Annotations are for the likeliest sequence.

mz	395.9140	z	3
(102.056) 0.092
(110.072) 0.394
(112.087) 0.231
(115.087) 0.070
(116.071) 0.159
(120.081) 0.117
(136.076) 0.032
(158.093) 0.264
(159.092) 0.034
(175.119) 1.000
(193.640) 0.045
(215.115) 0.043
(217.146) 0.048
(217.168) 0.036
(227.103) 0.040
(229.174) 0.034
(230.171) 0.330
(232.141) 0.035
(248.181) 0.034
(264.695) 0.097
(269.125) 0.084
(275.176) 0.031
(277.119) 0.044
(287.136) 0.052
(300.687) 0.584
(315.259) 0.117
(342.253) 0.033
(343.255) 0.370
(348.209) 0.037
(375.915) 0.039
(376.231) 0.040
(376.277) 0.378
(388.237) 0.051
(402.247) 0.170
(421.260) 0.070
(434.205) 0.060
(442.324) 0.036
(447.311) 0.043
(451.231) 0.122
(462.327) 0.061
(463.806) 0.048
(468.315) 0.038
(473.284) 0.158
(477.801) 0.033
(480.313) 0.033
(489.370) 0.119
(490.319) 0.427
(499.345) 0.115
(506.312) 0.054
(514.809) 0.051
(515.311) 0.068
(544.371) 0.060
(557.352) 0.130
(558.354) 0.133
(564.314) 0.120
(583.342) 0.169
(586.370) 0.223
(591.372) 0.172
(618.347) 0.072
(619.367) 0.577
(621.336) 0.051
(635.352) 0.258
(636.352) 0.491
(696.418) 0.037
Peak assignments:
  175.119 y1+ +R
  232.141 y2+ +G
  402.247 y4+ +GL
  473.284 y5+ +A
  586.370 y6+ +I
  193.640 b1++ +[+229.1629]-R
  300.687 b3++ +VD
  421.260 b6++ +IAG
  477.801 b7++ +L
  506.312 b8++ +G
  158.093 y1-NH3+
  215.115 y2-NH3+
  468.315 b2-NH3+
  583.342 b3-NH3+
  696.418 b4-NH3+
  112.087 imm(R-NH3)
  230.171 cleaved tag
Ranking:
- [+229.1629]-RVDIAGLGR | high
Modified residues: a TMT 6/10/11-plex tag on the N-terminus; Chemical formula: C48[13C]4H93N16[15N]O14; Monoisotopic mass: 1184.7192 Da; Mass error: +0.8 ppm; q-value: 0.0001; Organism: Rattus norvegicus; Observed mass: 1184.720 Da; Order taken from the database: V2-D3

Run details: This sample is of Rattus norvegicus origin. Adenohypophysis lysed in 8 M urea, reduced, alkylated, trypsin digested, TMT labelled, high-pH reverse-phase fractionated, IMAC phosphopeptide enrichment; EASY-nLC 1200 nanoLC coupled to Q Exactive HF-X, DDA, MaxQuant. Sample details: material: adenohypophysis; multiplexed conditions: negative control and GnRH (gonadorelin) treated. Proteolysis: trypsin. Fragmentation method: HCD.